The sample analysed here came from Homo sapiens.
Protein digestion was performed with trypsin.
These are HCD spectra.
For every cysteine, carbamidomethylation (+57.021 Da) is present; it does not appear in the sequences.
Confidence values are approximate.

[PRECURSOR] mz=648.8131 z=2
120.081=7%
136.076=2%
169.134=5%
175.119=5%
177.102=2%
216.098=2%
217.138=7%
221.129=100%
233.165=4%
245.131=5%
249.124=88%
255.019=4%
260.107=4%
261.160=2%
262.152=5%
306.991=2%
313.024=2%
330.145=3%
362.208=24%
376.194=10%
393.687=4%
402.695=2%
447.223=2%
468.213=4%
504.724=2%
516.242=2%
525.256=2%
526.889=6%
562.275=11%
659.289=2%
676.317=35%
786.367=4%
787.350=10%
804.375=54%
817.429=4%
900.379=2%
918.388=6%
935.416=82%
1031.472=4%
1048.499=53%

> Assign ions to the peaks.
175.119,y1 +R
262.152,y2 +S
376.194,y3 +N
562.275,y4 +W
676.317,y5 +N
804.375,y6 +Q
402.695,y6 2+
935.416,y7 +M
468.213,y7 2+
1048.499,y8 +I
249.124,b2 +TF
362.208,b3 +I
659.289,y5-NH3
330.145,y5-NH3 2+
786.367,y6-H2O
787.350,y6-NH3
393.687,y6-H2O 2+
918.388,y7-NH3
1031.472,y8-NH3
516.242,y8-NH3 2+
221.129,a2
217.138,int(IM-CO)
233.165,int(FI-CO)
245.131,int(IM)
260.107,int(MQ)
261.160,int(FI)
120.081,Imm-F

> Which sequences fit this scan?
TFIMQNWNSR
Confidence in the match: 99%
Next best: none found

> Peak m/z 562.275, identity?
You are looking at y4 at m/z 562.275, which corresponds to the last 4 residues (WNSR), charge 1+.

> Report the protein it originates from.
Holliday junction recognition protein (HJURP, Q8NCD3), residues 287 to 296.